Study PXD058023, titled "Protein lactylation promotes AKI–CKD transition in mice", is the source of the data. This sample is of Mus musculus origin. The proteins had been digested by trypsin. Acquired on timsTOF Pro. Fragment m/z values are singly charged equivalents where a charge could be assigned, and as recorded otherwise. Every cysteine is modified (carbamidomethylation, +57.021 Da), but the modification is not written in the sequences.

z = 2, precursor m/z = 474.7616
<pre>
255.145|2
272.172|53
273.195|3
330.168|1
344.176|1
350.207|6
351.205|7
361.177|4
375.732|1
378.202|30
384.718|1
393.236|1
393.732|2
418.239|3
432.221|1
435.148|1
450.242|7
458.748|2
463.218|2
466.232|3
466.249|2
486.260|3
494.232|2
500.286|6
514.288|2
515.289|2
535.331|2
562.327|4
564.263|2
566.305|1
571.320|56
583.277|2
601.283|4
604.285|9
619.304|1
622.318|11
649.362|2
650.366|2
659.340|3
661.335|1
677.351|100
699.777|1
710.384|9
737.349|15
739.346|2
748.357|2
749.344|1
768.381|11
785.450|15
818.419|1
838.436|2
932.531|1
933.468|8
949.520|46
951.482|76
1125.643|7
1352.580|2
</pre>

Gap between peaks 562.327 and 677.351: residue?
The gap is 115.024, which matches aspartate (D), residue mass 115.027.

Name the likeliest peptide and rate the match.
YK(hib)ALDPR
Reliability: 85%
Other possibilities: -

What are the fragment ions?
b5 677.351, y5 571.320, y2 272.172, b2 378.202, y6 785.450, a2 350.207, y4 500.286, b4 562.327, b2-17 361.177, b5-18 659.340, precursor-17^2 466.249, y2-17 255.145, int K(hib)ALD 514.288, y6-17^2 384.718

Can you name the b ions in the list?
b2, b4 and b5.

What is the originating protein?
Transketolase (Tkt, P40142), residues 58 to 64.

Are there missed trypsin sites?
Missed cleavages: none.

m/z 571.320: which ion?
It is y5 at m/z 571.320: the last 5 residues (ALDPR), charge 1+.